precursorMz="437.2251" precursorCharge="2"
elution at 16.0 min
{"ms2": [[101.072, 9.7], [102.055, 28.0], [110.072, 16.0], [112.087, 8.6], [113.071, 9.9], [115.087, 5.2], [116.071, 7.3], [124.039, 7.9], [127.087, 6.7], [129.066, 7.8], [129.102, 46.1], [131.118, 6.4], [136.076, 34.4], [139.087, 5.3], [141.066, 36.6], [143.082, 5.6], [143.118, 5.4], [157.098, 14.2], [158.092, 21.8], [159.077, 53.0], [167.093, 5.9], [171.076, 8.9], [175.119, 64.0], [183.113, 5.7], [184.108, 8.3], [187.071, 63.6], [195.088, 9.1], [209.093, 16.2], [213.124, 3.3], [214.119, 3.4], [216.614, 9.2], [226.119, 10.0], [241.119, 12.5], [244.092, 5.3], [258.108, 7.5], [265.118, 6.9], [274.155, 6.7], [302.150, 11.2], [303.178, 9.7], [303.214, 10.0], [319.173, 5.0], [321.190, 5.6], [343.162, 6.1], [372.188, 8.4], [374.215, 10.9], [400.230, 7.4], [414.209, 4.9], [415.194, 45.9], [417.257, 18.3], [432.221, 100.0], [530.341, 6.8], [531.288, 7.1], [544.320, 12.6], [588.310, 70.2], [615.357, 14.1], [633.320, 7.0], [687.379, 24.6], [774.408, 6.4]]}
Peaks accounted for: 102.055 is imm E; 112.087 is imm R-NH3; 129.102 is internal VG-CO; 143.082 is internal P[Oxidation]G-CO; 157.098 is internal VG; 158.092 is y1-NH3; 159.077 is a2; 171.076 is internal P[Oxidation]G; 175.119 is y1; 187.071 is b2; 213.124 is internal VP[Oxidation]; 216.614 is y4 2+; 258.108 is internal P[Oxidation]GS; 302.150 is y3-NH3; 319.173 is y3; 343.162 is b4; 414.209 is y4-H2O; 415.194 is y4-NH3; 432.221 is y4; 531.288 is y5; 588.310 is y6; 687.379 is y7
Sequences that fit:
1. GEVGVP[Oxidation]GSR 90%
PTMs: oxidation on P6
Matched intensity: 62%
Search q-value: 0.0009
Species: Homo sapiens

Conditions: The sample is from Homo sapiens. Enzyme used for proteolysis: trypsin. For these measurements the instrument was Q Exactive.